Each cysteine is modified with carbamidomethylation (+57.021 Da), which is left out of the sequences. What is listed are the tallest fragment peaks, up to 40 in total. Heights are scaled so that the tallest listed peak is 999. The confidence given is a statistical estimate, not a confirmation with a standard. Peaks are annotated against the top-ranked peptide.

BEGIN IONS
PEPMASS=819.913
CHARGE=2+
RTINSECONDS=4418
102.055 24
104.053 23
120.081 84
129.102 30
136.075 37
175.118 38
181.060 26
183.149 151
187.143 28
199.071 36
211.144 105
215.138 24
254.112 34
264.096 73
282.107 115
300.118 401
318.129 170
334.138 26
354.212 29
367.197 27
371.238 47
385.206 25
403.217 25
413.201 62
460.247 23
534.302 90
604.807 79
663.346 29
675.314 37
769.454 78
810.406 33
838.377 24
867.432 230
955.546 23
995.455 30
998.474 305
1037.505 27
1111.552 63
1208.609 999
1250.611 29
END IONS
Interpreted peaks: 102.055 (a1+); 104.053 (M immonium); 120.081 (F immonium); 136.075 (Y immonium); 175.118 (y1+); 183.149 (LP-CO internal); 187.143 (TL-CO internal); 199.071 (b2-H2O+); 211.144 (LP internal); 215.138 (TL internal); 300.118 (b3-H2O+); 318.129 (b3+); 334.138 (GFE internal); 354.212 (y3-NH3+); 371.238 (y3+); 413.201 (b4-H2O+); 534.302 (y4+); 604.807 (y10++); 663.346 (y5+); 675.314 (PIMGFE internal); 810.406 (y6+); 867.432 (y7+); 998.474 (y8+); 1111.552 (y9+); 1208.609 (y10+)
Match: ESTLPIMGFEYPVR
Reliability: secure
PTMs: none | Chemical formula: C75H115N17O22S | Monoisotopic mass: 1637.8123 Da | Bonds covered: 10 of 13 | Protein match: LOW QUALITY PROTEIN: WD repeat and FYVE domain-containing protein 2-like (LOC116307506, A0A6P8J6Y1) | Position in protein: 352-365 | Precursor neutral mass: 1637.811 Da

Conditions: Organism: Actinia fragacea. Conditions of this sample: material: nematocysts; extract: SDT buffer protein extract, trypsin digest. Cleavage enzyme: trypsin. Data acquired on Q Exactive HF.